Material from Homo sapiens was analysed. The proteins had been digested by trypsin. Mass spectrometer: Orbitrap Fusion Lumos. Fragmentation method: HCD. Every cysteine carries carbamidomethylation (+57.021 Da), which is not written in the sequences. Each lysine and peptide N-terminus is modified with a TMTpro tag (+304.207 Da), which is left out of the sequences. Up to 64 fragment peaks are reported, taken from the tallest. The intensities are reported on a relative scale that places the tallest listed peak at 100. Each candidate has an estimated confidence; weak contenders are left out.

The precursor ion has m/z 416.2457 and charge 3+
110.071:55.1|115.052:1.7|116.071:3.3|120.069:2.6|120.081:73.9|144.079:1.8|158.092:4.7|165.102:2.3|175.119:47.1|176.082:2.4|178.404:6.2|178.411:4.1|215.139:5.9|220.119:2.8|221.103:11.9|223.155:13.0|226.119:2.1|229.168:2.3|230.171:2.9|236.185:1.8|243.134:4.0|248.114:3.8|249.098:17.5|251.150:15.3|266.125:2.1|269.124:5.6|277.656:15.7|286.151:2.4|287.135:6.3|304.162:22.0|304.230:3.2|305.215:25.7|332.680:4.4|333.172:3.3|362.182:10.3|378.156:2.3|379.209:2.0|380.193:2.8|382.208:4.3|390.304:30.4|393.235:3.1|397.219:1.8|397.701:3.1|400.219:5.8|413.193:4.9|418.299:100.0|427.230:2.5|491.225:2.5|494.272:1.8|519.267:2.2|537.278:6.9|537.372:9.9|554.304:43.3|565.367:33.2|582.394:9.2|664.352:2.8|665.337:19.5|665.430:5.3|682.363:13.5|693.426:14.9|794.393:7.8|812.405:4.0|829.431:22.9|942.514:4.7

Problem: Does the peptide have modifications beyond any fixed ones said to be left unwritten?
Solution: No, none to report.

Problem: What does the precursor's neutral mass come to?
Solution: 1245.715 Da, where the mass equals 3 times (m/z − 1.00728).

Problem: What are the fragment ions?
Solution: y_1 +R = 175.119 | y_2 +E = 304.162 | y_4 +HL = 554.304 | y_4++ = 277.656 | y_5 +Q = 682.363 | y_6 +F = 829.431 | b_1 +L = 418.299 | b_2 +F = 565.367 | b_3 +Q = 693.426 | y_1-NH3 = 158.092 | y_2-H2O = 286.151 | y_2-NH3 = 287.135 | y_3-NH3 = 400.219 | y_4-NH3 = 537.278 | y_5-H2O = 664.352 | y_5-NH3 = 665.337 | y_5-H2O++ = 332.680 | y_5-NH3++ = 333.172 | y_6-NH3 = 812.405 | a_1 = 390.304 | a_2 = 537.372 | a_3 = 665.430 | internal-LE-CO = 215.139 | internal-HL-CO = 223.155 | internal-LE = 243.134 | internal-HL = 251.150 | internal-QH = 266.125 | internal-HLE-H2O = 362.182 | internal-QHL = 379.209 | internal-HLE = 380.193 | internal-FQH = 413.193 | immonium H = 110.071 | immonium F = 120.081 | tag ion = 305.215

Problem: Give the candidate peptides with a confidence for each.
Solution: LFQHLER (prob. 0.95)

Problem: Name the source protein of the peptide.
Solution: ATP-binding cassette sub-family A member 2 (ABCA2, Q9BZC7), residues 1291 to 1297.

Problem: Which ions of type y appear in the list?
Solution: y1, y2, y4, y5 and y6.

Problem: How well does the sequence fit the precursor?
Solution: That is an error of -0.1 ppm, since the calculated m/z is 416.2458.